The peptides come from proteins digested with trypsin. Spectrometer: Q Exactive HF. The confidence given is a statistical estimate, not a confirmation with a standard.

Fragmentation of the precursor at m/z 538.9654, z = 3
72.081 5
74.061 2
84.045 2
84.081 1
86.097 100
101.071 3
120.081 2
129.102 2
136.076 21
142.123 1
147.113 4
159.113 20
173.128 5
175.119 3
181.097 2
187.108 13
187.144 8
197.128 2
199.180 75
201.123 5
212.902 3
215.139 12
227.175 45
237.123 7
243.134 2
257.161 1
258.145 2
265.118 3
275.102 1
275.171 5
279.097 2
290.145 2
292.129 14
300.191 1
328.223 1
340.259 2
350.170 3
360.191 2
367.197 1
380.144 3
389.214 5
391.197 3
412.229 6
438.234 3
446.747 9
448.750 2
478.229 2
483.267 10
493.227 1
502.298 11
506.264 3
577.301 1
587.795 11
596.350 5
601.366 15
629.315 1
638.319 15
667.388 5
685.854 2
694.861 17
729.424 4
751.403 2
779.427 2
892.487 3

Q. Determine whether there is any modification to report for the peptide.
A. The answer is no.

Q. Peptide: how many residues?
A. Length: 14 residues.

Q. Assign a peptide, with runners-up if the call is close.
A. LLITYDTQAIAHQK (99%)

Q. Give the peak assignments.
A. 74.061 is y1²⁺, 84.045 is imm(Q-NH3), 84.081 is imm(K-NH3), 86.097 is imm(L/I), 101.071 is imm(Q), 129.102 is y1-H2O, 136.076 is imm(Y), 147.113 is y1, 187.144 is int(IT-CO), 197.128 is int(IT-H2O), 199.180 is a2, 215.139 is int(IT), 227.175 is b2, 237.123 is int(TY-CO), 257.161 is y2-H2O, 258.145 is y2-NH3, 265.118 is int(TY), 275.171 is y2, 279.097 is int(YD), 328.223 is int(LIT), 340.259 is b3, 380.144 is int(TYD), 412.229 is y3, 448.750 is y8²⁺, 483.267 is y4, 493.227 is int(ITYD), 506.264 is y9²⁺, 587.795 is y10²⁺, 596.350 is y5, 629.315 is y11-H2O²⁺, 638.319 is y11²⁺, 667.388 is y6, 685.854 is y12-H2O²⁺, 694.861 is y12²⁺, 751.403 is y13²⁺
Probable second peptide in the scan: SVYQVIVDR/2 at m/z 539.80, with 175.119 is y1, 187.108 is b2, 290.145 is y2, 350.170 is b3, 389.214 is y3, 478.229 is b4, 502.298 is y4, 577.301 is b5, 601.366 is y5, 729.424 is y6, 892.487 is y7